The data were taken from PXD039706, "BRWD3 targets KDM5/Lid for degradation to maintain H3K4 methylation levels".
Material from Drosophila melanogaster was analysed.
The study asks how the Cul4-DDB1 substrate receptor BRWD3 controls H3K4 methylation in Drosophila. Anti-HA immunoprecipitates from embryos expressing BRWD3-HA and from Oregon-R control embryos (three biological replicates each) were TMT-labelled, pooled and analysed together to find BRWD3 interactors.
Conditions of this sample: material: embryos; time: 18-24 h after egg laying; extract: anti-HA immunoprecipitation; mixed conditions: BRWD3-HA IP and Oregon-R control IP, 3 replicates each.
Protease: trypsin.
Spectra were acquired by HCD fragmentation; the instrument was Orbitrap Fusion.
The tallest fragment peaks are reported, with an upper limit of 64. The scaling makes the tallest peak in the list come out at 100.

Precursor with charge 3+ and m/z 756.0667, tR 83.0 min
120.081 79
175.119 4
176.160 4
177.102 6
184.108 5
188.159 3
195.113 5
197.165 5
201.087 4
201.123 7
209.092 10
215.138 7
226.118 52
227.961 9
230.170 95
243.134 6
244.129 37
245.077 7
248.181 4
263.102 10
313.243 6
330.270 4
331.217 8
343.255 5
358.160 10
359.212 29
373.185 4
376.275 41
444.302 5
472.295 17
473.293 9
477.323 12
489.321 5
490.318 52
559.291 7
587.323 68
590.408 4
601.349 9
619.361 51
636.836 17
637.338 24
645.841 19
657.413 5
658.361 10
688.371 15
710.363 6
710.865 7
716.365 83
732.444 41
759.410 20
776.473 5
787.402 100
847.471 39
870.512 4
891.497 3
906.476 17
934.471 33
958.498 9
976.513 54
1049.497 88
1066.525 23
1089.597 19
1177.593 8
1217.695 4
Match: ELDEAFDK(tmt)IEDLENK(tmt)
How sure: very strong
Calculated mass: 2265.1782 Da
Precursor error: +0.0 ppm
Cleavages seen: 9 of 14
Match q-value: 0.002
Measured neutral mass: 2265.178 Da
What each peak is: imm. F at 120.081 | a2 at 215.138 | intact tag at 230.170 | b2 at 243.134 | b3 at 358.160 | y1 at 376.275 | y2-NH3 at 473.293 | y2 at 490.318 | y3-H2O at 601.349 | y3 at 619.361 | b9-H2O^2 at 636.836 | b9-H2O^2 isotope at 637.338 | b9^2 at 645.841 | b10^2 at 710.363 | b10^2 isotope at 710.865 | y4 at 732.444 | y5 at 847.471 | y6-H2O at 958.498 | y6 at 976.513 | y7 at 1089.597 | b8 at 1177.593